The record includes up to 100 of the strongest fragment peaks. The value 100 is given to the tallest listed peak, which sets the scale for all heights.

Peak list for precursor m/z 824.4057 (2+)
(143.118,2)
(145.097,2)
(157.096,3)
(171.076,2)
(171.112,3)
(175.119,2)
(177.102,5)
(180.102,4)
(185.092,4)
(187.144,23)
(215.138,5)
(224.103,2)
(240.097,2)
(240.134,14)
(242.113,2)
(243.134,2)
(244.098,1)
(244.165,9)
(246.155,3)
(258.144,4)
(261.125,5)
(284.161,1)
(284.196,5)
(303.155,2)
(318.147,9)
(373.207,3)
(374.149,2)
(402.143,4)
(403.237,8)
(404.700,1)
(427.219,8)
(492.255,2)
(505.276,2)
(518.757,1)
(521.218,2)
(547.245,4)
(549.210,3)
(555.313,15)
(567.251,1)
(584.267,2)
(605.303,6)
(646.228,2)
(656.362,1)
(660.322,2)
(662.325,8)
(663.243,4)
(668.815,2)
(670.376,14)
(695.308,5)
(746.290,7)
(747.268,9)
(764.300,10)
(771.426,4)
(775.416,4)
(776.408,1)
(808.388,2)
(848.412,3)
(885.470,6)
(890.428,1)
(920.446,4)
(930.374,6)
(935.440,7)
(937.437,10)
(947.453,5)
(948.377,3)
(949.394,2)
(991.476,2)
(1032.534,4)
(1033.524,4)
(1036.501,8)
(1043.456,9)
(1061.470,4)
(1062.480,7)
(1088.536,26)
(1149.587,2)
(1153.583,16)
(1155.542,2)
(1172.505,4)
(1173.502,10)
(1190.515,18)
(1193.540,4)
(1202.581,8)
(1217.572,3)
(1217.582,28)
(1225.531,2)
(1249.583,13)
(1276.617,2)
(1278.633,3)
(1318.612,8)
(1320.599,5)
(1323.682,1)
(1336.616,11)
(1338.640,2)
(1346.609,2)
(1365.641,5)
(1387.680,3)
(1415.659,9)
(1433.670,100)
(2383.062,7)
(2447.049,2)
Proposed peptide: TLPSGC[Carbamidomethyl]FNTPSIEKP
Confidence in the match: firm, 99%
Could also be: none found
Formula: C72H114N18O24S
Monoisotopic mass: 1646.7974 Da
Share of listed intensity explained: 39%
From protein: Laminin subunit gamma-1 (LAMC1, P11047)
Location: 1595-1609
Precursor neutral mass: 1646.797 Da
Peak labels: 244.165 = y2; 373.207 = y3; 670.376 = y6; 771.426 = y7; 885.470 = y8; 1032.534 = y9; 1249.583 = y11; 1336.616 = y12; 668.815 = y12^2; 1433.670 = y13; 215.138 = b2; 555.313 = y5-H2O; 1318.612 = y12-H2O; 1415.659 = y13-H2O; 187.144 = a2; 284.196 = a3; 224.103 = PSG-H2O internal; 242.113 = PSG internal; 402.143 = PSGC[Carbamidomethyl] internal; 427.219 = PSIE internal; 549.210 = PSGC[Carbamidomethyl]F internal

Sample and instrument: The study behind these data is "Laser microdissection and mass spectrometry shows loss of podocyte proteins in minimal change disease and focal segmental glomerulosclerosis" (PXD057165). Sample from Homo sapiens. Enzyme: trypsin. Data acquired on Q Exactive.